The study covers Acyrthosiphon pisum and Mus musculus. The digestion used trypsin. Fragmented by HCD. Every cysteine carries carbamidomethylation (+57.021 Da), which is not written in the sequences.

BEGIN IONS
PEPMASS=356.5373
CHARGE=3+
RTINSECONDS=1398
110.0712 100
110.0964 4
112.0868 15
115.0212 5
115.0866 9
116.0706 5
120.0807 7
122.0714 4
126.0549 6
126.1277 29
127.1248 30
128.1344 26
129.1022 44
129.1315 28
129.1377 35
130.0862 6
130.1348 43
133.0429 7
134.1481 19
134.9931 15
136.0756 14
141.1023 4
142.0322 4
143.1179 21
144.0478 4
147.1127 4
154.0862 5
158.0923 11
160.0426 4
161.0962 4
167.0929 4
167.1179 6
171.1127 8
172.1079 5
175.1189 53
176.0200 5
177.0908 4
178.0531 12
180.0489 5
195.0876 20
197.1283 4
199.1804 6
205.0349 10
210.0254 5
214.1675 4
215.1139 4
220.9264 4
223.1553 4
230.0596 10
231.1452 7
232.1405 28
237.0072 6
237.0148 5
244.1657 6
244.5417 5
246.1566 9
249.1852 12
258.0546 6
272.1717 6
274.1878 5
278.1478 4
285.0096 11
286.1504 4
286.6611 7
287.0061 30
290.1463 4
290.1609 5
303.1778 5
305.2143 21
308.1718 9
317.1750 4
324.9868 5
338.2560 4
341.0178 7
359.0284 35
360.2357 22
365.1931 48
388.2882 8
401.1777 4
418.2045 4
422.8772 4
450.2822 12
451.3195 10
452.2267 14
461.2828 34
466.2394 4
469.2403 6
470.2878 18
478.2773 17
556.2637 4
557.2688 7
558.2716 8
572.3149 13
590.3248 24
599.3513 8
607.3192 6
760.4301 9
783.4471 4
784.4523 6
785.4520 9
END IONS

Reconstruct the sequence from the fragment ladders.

From precursor m/z 356.5373 and charge 3+, the neutral mass comes to 1066.590 Da.

Starting from water plus a proton (19.018), the y series reads from the C-terminus:
y1 175.1189: +156.1011 = R
y2 232.1405: +57.0216 = G
y3 360.2357: +128.0952 = K
y4 461.2828: +101.0471 = T
y5 590.3248: +129.0420 = E
y7 760.4301: +170.1053 = tentatively A + V, or G + L/I, order unknown
MH+ - last y ion: 307.17 = a gap, left open

b series from the N-terminal end, starting value H+ (1.007):
b2 195.0876: +194.0803 = tentatively G + H, order unknown
b3 308.1718: +113.0842 = L/I
b4 365.1931: +57.0213 = G
b5 478.2773: +113.0842 = L/I
b6 607.3192: +129.0419 = E

The steps fix <gap 194.0803>LGLETKGR, where a mass stands for residues that they leave open. I and L are not distinguished.

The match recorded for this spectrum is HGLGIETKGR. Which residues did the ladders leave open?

The gap of 194.0803 is HG, calculated 194.080.
Its calculated mass is 1066.588 Da, and the precursor gives 1066.590.

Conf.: very high
Peak assignments: 110.07 [imm(H)], 175.12 [y1], 365.19 [b4], 461.28 [y4], 232.14 [y2], 590.32 [y5], 360.24 [y3], 195.09 [b2], 478.28 [b5], 112.09 [imm(R-NH3)], 572.31 [y5-H2O], 450.28 [a5], 158.09 [y1-NH3], 760.43 [y7], 308.17 [b3], 231.15 [y4 2+], 286.66 [y5-H2O 2+], 607.32 [b6], 290.16 [b3-H2O], 172.11 [y3-NH3 2+], 167.09 [a2], 215.11 [y2-NH3]